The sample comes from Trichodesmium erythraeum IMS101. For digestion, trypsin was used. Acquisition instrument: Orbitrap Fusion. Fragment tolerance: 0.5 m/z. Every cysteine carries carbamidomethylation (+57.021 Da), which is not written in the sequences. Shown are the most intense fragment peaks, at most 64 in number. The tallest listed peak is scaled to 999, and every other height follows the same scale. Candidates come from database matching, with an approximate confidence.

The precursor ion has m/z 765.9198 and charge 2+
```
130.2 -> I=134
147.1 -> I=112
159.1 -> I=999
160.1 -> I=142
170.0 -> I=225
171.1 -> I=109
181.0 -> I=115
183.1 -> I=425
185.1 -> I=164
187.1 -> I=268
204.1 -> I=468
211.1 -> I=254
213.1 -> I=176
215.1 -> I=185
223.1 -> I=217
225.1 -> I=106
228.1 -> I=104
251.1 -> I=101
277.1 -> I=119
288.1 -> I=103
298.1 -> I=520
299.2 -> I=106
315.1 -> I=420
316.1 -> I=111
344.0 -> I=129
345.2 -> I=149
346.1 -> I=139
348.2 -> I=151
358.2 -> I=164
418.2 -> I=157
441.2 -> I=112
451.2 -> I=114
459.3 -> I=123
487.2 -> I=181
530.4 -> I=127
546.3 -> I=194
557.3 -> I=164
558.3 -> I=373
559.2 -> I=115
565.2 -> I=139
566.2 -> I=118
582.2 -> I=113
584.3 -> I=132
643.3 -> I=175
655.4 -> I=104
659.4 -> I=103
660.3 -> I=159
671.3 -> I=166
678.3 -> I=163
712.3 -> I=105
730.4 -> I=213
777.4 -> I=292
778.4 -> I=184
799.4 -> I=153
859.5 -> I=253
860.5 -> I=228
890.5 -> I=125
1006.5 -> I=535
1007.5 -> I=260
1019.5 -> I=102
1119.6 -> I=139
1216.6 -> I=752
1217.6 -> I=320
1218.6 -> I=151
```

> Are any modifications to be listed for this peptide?
No, there is none to report.

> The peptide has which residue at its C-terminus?
The residue is lysine (K).

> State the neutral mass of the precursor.
Taking the proton mass 1.00728 off the m/z and then multiplying by 2 gives 1529.825 Da.

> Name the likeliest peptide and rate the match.
WQPIFEALQTAVK
Confidence: 99%

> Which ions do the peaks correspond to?
147.1: y1 | 228.1: y2-H2O | 298.1: b2-NH3 | 315.1: b2 | 418.2: y4 | 546.3: y5 | 659.4: y6 | 730.4: y7 | 859.5: y8 | 1006.5: y9 | 1007.5: y9 isotope | 1119.6: y10 | 1216.6: y11 | 1217.6: y11 isotope

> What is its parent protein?
Putative iron-sulfur cluster-binding protein (Tery_0844, Q117S0), residues 215 to 227.